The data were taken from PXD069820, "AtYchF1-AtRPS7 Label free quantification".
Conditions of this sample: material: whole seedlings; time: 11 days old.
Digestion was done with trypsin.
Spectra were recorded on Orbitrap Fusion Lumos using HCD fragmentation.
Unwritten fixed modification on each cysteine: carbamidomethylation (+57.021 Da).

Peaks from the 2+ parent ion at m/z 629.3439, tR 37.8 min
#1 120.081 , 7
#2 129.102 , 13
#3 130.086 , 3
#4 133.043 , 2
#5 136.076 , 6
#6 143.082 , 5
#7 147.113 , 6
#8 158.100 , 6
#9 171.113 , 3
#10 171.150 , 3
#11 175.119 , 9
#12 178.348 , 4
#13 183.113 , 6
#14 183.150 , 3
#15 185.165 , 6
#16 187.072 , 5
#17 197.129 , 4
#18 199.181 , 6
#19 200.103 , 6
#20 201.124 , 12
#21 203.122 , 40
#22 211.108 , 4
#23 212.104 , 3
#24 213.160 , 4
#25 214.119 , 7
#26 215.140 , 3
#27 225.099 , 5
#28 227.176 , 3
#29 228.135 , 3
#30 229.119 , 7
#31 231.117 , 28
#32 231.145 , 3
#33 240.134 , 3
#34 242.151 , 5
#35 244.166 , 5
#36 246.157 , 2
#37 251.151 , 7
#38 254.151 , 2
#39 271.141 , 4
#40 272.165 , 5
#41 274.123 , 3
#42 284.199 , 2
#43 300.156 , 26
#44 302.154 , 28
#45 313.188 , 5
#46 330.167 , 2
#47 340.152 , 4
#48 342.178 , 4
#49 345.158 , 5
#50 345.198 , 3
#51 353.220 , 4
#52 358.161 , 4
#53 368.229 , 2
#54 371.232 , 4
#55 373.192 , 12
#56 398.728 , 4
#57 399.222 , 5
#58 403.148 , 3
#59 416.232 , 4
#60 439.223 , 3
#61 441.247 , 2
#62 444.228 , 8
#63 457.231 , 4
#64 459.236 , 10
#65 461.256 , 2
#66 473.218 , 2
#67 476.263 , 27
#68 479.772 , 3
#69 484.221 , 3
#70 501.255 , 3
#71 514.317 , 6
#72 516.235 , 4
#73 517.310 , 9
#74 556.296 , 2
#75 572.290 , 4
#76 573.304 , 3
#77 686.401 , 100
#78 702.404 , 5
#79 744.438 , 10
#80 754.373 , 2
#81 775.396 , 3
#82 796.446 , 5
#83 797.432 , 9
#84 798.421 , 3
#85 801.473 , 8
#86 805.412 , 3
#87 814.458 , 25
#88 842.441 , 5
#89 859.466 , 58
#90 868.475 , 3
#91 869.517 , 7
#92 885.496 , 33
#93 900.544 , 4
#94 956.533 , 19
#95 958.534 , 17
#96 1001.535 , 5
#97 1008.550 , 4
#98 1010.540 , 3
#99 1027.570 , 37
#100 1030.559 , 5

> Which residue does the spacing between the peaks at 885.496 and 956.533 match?
That is a gap of 71.037, so it matches alanine (A) (residue mass 71.037).

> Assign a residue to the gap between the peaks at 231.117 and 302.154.
A residue mass of 71.037, that of alanine (A), matches the observed gap of 71.037.

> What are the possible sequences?
MVAAAQPIPGFR
Reliability: confident, 99%
Not ruled out: none close

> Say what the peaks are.
120.081: imm(F)
143.082: int(AA)
171.113: int(VA)
175.119: y1
200.103: int(AQ)
203.122: a2
214.119: int(AAA)
231.117: b2
242.151: int(VAA)
271.141: int(AAQ)
302.154: b3
313.188: int(VAAA)
342.178: int(AAAQ)
345.198: a4
373.192: b4
399.222: y7-17^2+
416.232: a5
444.228: b5
459.236: y4-17
476.263: y4
572.290: b6
686.401: y6
797.432: y7-17
814.458: y7
868.475: y8-17
885.496: y8
956.533: y9
1010.540: y10-17
1027.570: y10

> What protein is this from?
peptidylprolyl isomerase (AN1_LOCUS9475, A0A654EXL8), residues 113 to 124 (other genes whose proteins hold it: 2).

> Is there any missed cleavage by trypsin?
No missed cleavages.